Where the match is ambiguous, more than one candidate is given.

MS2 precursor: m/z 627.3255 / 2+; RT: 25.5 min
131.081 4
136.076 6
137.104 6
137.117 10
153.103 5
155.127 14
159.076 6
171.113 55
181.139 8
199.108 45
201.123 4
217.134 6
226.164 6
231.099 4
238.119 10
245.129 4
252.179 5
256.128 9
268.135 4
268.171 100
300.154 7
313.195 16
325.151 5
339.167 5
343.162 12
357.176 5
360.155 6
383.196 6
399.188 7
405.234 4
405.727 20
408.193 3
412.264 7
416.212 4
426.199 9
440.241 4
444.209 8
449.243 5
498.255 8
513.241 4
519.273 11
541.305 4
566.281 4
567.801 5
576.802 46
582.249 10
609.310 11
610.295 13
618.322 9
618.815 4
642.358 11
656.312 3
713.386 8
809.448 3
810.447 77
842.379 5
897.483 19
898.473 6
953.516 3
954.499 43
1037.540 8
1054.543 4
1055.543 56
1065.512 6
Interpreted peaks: {"int. TG-CO": 131.081, "y1-H2O": 137.117, "y1": 155.127, "int. TG": 159.076, "a2": 171.113, "b2": 199.108, "y2": 226.164, "int. TE": 231.099, "int. PTG-H2O": 238.119, "int. PTG": 256.128, "b3": 300.154, "y3": 313.195, "b4-H2O": 339.167, "int. PTGS": 343.162, "b4": 357.176, "int. PATE": 399.188, "y8^2": 405.727, "y4": 412.264, "a5": 416.212, "b5-H2O": 426.199, "y9-H2O^2": 440.241, "b5": 444.209, "y9^2": 449.243, "int. PATEV": 498.255, "y11-H2O^2": 519.273, "y5": 541.305, "y12-H2O^2": 567.801, "y12^2": 576.802, "precursor-H2O^2": 618.322, "precursor-NH3^2": 618.815, "y6": 642.358, "y7": 713.386, "y8": 810.447, "b9": 842.379, "y9": 897.483, "y10": 954.499, "y11-H2O": 1037.540, "y11": 1055.543}
Call: TPTGSPATEVSAK[+8.0142]
Assignment confidence: 99%
Modified residues: a heavy SILAC label on K13
Molecular formula: C46[13C]6H88N12[15N]2O21
Calculated monoisotopic mass: 1252.6390 Da
Precursor mass error: -2.1 ppm
Intensity explained: 71%
Backbone bonds with an ion: 12 of 12
From protein: Lysine-specific demethylase 2B (KDM2B, Q8NHM5)
Taxon: Homo sapiens
Precursor neutral mass: 1252.636 Da
Order not fixed by the main ion series: none

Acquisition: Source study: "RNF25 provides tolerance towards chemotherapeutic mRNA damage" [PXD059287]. The sample derives from Homo sapiens. Sample conditions: strain: HAP1; material: cells; dose: 5 µM; time: 4 hours; extract: diGly (ubiquitin remnant) peptide enrichment. Cleavage enzyme: trypsin. Instrument: Q Exactive Plus, HCD.